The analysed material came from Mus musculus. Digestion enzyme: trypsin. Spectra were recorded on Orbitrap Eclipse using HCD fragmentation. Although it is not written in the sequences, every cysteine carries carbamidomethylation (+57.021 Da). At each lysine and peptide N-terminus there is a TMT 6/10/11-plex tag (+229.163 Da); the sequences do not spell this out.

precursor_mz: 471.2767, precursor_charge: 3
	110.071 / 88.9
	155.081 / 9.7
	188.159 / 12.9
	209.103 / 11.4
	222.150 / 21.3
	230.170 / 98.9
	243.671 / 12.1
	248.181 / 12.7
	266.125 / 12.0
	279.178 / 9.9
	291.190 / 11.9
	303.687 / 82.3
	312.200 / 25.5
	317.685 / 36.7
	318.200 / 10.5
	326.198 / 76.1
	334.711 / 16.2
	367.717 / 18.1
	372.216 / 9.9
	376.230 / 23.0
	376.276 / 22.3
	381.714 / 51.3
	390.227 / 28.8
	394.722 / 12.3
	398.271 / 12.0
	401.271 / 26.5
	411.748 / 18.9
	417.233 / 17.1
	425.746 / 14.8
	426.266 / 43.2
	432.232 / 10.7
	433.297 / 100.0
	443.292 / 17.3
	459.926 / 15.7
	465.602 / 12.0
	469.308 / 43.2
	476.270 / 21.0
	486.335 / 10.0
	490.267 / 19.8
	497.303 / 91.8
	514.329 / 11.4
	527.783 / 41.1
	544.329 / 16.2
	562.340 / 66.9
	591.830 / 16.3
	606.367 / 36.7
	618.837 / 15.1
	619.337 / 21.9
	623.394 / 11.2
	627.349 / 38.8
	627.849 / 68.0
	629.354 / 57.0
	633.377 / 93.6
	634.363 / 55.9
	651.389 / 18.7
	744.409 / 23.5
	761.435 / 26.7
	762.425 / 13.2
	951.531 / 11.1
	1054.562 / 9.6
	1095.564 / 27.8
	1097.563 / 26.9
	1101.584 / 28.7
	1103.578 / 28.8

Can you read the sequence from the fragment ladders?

With m/z 471.2767 and charge 3+, the precursor has a neutral mass of 1410.808 Da.

y ladder (C-terminus first), start = water + proton (19.018):
y1 376.276: +357.258 = K(+229.16)
y2 433.297: +57.021 = G
y3 562.340: +129.043 = E
y4 633.377: +71.037 = A
y5 761.435: +128.058 = Q
Intact peptide (MH+) less the final y ion: 650.38 = a gap that this step does not resolve

The b series goes from the N-terminus, and its starting value is a proton (1.007):
b2 443.292: +442.285 = a gap, perhaps G + R, or N + V, after taking off the terminal +229.16
b3 514.329: +71.037 = A
b4 651.389: +137.060 = H

Result: [gap 442.285]AHQAEGK, incomplete where a mass is shown.

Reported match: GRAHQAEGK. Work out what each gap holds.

Gap 442.285 -> (+229.16)-GR (442.286)
Calculated mass 1410.810 Da; observed 1410.808 Da.

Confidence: near certain
Assigned peaks:
imm. H	110.071
AH internal	209.103
b2++	222.150
intact tag	230.170
HQ internal	266.125
b4-NH3++	317.685
b4++	326.198
y5-H2O++	372.216
y1+	376.276
b5-NH3++	381.714
b5++	390.227
b6-NH3++	417.233
b6++	425.746
b2-NH3+	426.266
y2+	433.297
b2+	443.292
prec-NH3+++	465.602
a3+	486.335
b7++	490.267
b3-NH3+	497.303
b3+	514.329
y3-H2O+	544.329
y3+	562.340
a4+	623.394
y4+	633.377
b4-NH3+	634.363
b4+	651.389
y5-NH3+	744.409
y5+	761.435
b5-NH3+	762.425